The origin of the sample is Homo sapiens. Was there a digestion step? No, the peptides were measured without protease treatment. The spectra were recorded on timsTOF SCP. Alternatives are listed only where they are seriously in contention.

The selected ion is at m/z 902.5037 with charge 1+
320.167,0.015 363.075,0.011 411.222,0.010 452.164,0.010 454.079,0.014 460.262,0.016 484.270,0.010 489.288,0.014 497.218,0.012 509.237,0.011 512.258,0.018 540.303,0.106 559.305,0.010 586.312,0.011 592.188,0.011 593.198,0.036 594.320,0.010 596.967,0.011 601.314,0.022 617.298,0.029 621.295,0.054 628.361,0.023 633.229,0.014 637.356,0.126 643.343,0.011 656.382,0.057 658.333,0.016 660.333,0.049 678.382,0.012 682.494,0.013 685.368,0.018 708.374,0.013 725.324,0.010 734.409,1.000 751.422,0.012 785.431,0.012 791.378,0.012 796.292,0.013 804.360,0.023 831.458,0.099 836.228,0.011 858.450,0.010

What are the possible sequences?
APPPPPVEV
Match confidence: 99%

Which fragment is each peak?
460.262 b5, 540.303 y5, 637.356 y6, 656.382 b7, 734.409 y7, 785.431 b8, 831.458 y8

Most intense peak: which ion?
m/z 734.409 is labelled y7, which refers to the last 7 residues (PPPPVEV), charge 1+.

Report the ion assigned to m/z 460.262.
That's b5 at m/z 460.262, in other words the first 5 residues (APPPP), charge 1+.

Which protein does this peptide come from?
Chromodomain-helicase-DNA-binding protein 4 (CHD4, Q14839), residues 247 to 255.

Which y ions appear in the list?
y5, y6, y7 and y8.